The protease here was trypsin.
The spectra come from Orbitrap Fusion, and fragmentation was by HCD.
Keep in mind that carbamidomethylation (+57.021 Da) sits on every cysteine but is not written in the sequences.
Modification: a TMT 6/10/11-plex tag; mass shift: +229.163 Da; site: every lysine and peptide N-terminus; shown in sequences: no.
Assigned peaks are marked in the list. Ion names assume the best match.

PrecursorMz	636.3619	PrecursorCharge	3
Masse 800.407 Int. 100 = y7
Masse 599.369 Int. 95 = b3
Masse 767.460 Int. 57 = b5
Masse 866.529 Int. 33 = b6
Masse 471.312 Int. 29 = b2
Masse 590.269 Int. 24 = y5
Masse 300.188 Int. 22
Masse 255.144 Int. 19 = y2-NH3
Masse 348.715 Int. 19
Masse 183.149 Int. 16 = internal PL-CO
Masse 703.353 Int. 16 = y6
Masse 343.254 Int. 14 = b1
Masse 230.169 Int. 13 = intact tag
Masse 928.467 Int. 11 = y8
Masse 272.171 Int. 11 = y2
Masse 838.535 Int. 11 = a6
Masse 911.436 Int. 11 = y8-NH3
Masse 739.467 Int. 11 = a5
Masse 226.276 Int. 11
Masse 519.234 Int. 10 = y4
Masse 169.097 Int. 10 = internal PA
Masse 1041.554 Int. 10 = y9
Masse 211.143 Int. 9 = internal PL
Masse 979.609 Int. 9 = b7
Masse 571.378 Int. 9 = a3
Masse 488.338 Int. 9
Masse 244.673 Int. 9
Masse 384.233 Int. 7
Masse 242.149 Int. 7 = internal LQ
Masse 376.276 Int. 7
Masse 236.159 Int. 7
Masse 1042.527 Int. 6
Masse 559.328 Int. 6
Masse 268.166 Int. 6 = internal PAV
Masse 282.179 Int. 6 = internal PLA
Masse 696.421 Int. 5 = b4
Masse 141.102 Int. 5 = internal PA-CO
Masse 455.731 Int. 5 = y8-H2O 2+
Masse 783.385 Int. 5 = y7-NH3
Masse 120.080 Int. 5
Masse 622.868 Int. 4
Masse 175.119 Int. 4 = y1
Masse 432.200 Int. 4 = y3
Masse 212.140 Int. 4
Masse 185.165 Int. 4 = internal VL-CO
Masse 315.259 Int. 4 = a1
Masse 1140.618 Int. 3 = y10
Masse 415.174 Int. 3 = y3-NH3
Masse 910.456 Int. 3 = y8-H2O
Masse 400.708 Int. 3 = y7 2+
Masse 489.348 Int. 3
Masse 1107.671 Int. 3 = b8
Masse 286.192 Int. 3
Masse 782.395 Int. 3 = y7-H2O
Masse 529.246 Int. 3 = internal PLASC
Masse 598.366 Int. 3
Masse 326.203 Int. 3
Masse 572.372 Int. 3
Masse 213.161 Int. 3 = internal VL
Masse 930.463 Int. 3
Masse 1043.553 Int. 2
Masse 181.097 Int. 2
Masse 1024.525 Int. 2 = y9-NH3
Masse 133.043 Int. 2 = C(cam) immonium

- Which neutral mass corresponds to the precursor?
  1906.064 Da, obtained as 3 × (m/z − 1.00728).

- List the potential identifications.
  LQQPAVLQPLASCPR
Reliability: firm

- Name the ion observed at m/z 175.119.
  The peak at m/z 175.119 belongs to y1, i.e. the last residue (R), charge 1+.

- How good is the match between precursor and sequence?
  m/z (calc) = 636.3627; error = -1.2 ppm.

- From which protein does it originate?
  Geranylgeranyl transferase type-2 subunit alpha (RABGGTA, Q92696), residues 520 to 534.

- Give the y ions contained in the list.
  y1, y2, y3, y4, y5, y6, y7, y8, y9 and y10.